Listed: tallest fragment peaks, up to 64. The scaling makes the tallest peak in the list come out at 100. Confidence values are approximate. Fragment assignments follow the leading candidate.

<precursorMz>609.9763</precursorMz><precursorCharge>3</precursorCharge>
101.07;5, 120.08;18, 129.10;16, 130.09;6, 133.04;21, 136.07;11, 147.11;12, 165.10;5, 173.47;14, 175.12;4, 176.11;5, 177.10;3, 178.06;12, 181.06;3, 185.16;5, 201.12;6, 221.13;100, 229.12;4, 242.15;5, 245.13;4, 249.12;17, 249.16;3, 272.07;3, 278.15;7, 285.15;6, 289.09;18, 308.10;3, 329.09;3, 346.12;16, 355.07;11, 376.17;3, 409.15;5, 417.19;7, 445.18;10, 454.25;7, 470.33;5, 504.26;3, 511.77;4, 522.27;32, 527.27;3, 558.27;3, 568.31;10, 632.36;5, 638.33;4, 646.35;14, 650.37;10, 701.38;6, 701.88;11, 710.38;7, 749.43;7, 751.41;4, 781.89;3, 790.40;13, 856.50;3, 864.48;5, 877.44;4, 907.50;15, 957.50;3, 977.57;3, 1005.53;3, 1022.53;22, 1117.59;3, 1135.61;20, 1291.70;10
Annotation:
y1	147.11
y2	278.15
y4	522.27
y5	650.37
y6	749.43
y8	907.50
y8 2+	454.25
y9	1022.53
y9 2+	511.77
y10	1135.61
y10 2+	568.31
y12	1291.70
y12 2+	646.35
y13 2+	710.38
y14 2+	790.40
y14 3+	527.27
b2	249.12
b3	409.15
y1-H2O	129.10
y1-NH3	130.09
y4-H2O	504.26
y10-H2O	1117.59
y13-H2O 2+	701.38
y13-NH3 2+	701.88
y14-NH3 2+	781.89
a2	221.13
int. TV	201.12
int. LD	229.12
int. PF	245.13
int. QGV	285.15
int. C[Carbamidomethyl]Q	289.09
int. FC[Carbamidomethyl]	308.10
int. C[Carbamidomethyl]QG	346.12
int. PFM	376.17
int. C[Carbamidomethyl]QGV	445.18
imm(Q)	101.07
imm(F)	120.08
imm(C(cam))	133.04
Candidate: TFC[Carbamidomethyl]QGVLDGTVKPFMK
Confidence: near certain
Mods: carbamidomethylation on C3; Elemental formula: C82H130N20O23S2; Precursor error: +0.6 ppm; Share of listed intensity explained: 77%; Stretches of unproven order: T1-F2, G5-V6, G9-T10, P13-F14

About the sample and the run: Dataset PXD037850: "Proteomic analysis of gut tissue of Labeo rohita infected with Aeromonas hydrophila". This sample is of Labeo rohita origin. Experimental condition: material: intestine tissue; treatment: vehicle (PBS injection); time: 48 hours post infection. The protease used was trypsin. Acquisition: HCD on Orbitrap Fusion.